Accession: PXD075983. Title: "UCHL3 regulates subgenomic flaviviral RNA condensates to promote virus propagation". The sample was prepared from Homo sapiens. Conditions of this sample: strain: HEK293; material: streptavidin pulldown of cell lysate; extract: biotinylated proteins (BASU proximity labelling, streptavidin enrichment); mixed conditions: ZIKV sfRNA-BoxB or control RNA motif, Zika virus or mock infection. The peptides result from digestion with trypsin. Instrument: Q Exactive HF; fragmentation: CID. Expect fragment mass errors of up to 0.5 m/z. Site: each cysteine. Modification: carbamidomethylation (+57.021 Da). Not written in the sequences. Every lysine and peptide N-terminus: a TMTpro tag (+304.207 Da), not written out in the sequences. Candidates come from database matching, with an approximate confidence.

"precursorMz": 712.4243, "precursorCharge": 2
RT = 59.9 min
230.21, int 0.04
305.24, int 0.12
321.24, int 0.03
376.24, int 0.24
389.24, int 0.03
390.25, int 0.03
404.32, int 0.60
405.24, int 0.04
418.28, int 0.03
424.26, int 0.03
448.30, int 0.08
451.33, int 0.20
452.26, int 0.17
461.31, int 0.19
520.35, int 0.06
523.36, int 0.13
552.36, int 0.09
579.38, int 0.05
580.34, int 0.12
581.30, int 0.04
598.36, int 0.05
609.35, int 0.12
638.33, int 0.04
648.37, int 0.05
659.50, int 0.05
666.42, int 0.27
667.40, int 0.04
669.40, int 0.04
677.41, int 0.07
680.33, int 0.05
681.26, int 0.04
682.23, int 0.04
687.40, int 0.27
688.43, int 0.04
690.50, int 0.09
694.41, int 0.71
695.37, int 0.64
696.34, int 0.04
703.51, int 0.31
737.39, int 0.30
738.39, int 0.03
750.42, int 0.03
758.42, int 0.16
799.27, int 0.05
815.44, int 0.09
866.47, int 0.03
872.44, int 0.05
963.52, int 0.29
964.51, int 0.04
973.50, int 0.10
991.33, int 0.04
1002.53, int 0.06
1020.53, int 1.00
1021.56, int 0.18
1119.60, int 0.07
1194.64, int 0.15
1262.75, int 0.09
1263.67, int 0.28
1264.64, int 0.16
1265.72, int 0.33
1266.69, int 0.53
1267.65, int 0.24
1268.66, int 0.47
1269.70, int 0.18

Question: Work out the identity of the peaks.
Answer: a1 376.24 | b1 404.32 | b1 isotope 405.24 | y1 451.33 | b2 461.31 | y2 552.36 | y3 609.35 | y4-H2O 648.37 | a4 659.50 | y4 666.42 | y4 isotope 667.40 | b4-H2O 669.40 | b4 687.40 | b4 isotope 688.43 | p-H2O^2+ 703.51 | y5 737.39 | y5 isotope 738.39 | b5 758.42 | b6 815.44 | y6 866.47 | b7 872.44 | y7 963.52 | y7 isotope 964.51 | b8 973.50 | y8-H2O 1002.53 | y8 1020.53 | y8 isotope 1021.56

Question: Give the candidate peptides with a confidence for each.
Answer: VGPEAGGTK - 0.99

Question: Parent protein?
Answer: STE20-like serine/threonine-protein kinase (SLK, Q9H2G2), residues 590 to 598.

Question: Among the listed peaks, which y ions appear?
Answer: y1, y2, y3, y4, y5, y6, y7 and y8.

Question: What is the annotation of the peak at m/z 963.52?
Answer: m/z 963.52 is y7: the last 7 residues (PEAGGTK), charge 1+.

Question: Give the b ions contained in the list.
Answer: b1, b2, b4, b5, b6, b7 and b8.